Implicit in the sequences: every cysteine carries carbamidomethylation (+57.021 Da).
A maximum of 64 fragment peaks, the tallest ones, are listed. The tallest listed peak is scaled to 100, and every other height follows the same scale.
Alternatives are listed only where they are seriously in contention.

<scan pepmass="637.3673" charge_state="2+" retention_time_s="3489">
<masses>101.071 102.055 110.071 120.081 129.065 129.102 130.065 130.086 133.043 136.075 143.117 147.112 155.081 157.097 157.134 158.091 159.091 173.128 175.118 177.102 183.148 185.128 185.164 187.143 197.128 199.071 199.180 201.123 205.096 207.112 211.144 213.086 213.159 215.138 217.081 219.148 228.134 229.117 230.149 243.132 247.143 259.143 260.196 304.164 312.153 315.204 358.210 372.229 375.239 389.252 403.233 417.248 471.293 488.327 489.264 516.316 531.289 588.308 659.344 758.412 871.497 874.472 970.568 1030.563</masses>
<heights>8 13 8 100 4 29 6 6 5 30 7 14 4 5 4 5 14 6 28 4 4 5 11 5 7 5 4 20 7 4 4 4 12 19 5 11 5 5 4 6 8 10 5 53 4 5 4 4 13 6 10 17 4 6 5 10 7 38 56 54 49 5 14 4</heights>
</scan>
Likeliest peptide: VGFVLVAGGLGER
ID confidence: 99%
Calculated mass: 1272.7190 Da; Mass error: +0.8 ppm; Matched intensity: 68%; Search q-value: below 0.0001; Protein match: UTP-monosaccharide-1-phosphate uridylyltransferase (PTTT1_LOCUS11130, A0A8J9S4W7); Organism: Phaeodactylum tricornutum; Residues the ladder does not order: V1-G2, G9-G11
Peak identities:
y1 +R: 175.118
y5: 531.289
y6 +G: 588.308
y7 +A: 659.344
y8 +V: 758.412
y9 +L: 871.497
b2 +VG: 157.097
b3 +F: 304.164
b4 +V: 403.233
b5 +L: 516.316
b11: 970.568
y1-NH3: 158.091
a2: 129.102
a4: 375.239
AG-CO internal: 101.071
AG internal: 129.065
GF-CO internal: 177.102
VL-CO internal: 185.164
GF internal: 205.096
VL internal: 213.159
FV-CO internal: 219.148
VAG internal: 228.134
FV internal: 247.143
GFVL internal: 417.248
E immonium: 102.055
F immonium: 120.081

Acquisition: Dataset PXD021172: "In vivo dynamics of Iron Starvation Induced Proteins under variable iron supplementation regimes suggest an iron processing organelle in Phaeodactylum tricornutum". The sample originates from Phaeodactylum tricornutum. Sample conditions: material: cells. For digestion, trypsin was used. The instrument used was Q Exactive Plus.